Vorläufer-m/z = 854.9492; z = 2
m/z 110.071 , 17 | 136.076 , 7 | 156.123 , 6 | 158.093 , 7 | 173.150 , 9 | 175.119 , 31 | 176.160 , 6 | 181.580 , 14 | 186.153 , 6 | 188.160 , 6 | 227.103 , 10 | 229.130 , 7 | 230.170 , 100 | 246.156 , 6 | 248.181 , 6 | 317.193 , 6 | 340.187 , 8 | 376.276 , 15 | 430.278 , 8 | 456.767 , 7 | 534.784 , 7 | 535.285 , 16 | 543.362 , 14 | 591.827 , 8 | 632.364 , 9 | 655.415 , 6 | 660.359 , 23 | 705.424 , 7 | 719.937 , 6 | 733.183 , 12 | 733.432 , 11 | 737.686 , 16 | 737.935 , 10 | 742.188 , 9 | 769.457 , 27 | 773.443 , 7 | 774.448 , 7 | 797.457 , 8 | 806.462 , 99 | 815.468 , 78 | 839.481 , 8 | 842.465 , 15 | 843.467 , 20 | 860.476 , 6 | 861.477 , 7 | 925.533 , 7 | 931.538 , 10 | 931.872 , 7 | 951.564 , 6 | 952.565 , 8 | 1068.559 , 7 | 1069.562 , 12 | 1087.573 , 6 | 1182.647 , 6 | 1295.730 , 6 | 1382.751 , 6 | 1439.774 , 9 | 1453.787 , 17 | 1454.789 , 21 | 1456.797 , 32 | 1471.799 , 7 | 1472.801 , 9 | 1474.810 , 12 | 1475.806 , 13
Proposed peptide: (ac)-MEK(tmt)IS(ph)PEILAAR (very strong, 99%)
Modifications: acetylation on the N-terminus, a TMT 6/10/11-plex tag on K3 and phosphorylation on S5 | Theoretical neutral mass: 1707.8833 Da | Bond coverage: 8 of 11 | Protein's organism: Plasmodium falciparum | Neutral mass: 1707.884 Da
Fragment assignments: 230.170 -> tag ion | 175.119 -> y1 | 769.457 -> y7 | 660.359 -> b3 | 842.465 -> b5-H3PO4 | 543.362 -> y5 | 632.364 -> a3 | 430.278 -> y4 | 534.784 -> b7-H3PO4(2+) | 1068.559 -> b7-H3PO4 | 158.093 -> y1-NH3 | 773.443 -> b4 | 229.130 -> y2-NH3 | 246.156 -> y2 | 317.193 -> y3 | 951.564 -> y9-H3PO4

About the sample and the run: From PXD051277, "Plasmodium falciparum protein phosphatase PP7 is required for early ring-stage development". Organism(s): Plasmodium falciparum 3D7. Sample conditions: strain: 3D7 DiCre PP7-HA:loxP; material: schizonts (saponin-lysed parasite pellet); medium: RPMI 1640 with Albumax II in human erythrocytes; extract: SMOAC phosphopeptide enrichment, basic reversed-phase fractionation; tmt channels: vehicle (DMSO) vs rapamycin-induced PP7 disruption, 5 each; fraction: fraction 4. Proteins were digested with trypsin. The instrument in this experiment was Orbitrap Eclipse; ions were fragmented by HCD.